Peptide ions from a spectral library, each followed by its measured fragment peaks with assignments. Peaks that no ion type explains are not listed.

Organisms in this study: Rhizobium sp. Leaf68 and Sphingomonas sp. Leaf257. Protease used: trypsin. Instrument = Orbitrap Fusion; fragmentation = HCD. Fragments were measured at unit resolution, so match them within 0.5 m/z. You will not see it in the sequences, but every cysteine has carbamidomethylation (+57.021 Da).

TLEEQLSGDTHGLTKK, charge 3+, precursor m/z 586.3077
1044.6; 0.06 = y10 isotope | 1043.6; 0.15 = y10 | 956.6; 0.12 = y9 | 828.6; 0.05 = y15(2+) | 785.5; 0.05 = y7 isotope
784.5; 0.08 = y7 | 772.0; 0.44 = y14(2+) | 763.0; 0.27 = y14-H2O(2+) | 707.5; 0.13 = y13(2+) | 698.5; 0.11 = y13-H2O(2+)
643.0; 0.04 = y12(2+) | 634.1; 0.20 = y12-H2O(2+) | 579.0; 0.13 = y11(2+) | 546.4; 0.12 = y5 | 522.4; 0.23 = y10(2+)
513.3; 0.05 = y10-H2O(2+) | 392.7; 0.05 = y7(2+) | 376.3; 0.04 = y3 | 342.2; 0.05 = y6(2+) | 258.1; 0.04 = y2-NH3
215.1; 0.32 = b2 | 187.1; 1.00 = a2 | 147.0; 0.08 = y1 | 129.2; 0.13 = y1-H2O or y2-H2O(2+)
Certainty: very strong, 99%